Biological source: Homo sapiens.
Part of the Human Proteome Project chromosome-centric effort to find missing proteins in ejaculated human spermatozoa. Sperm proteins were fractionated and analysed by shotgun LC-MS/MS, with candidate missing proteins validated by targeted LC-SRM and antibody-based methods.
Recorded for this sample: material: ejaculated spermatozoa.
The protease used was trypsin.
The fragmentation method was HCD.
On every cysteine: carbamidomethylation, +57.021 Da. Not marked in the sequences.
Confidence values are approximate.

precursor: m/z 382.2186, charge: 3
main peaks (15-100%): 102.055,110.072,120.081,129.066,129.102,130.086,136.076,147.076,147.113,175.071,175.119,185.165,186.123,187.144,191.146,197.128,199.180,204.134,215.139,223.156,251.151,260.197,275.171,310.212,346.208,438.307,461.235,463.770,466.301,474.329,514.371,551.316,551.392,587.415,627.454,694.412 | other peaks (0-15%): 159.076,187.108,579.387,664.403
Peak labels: {"147.113": "y1 +K", "204.134": "y2 +G", "275.171": "y3 +A", "346.208": "y4 +A", "461.235": "y5 +D", "130.086": "y1-NH3", "186.123": "y2-H2O", "187.108": "y2-NH3", "129.102": "a1"}
What it could be:
#1 (carb)-ILMLGLDAAGK	high, 99%
Chemical formula: C50H89N13O15S | Theoretical neutral mass: 1143.6322 Da | Precursor error: +1.6 ppm | Matched intensity: 38% | Source protein: ADP-ribosylation factor 6 (ARF6, P62330) | Measured neutral mass: 1143.634 Da | Stretches of unproven order: I1-L6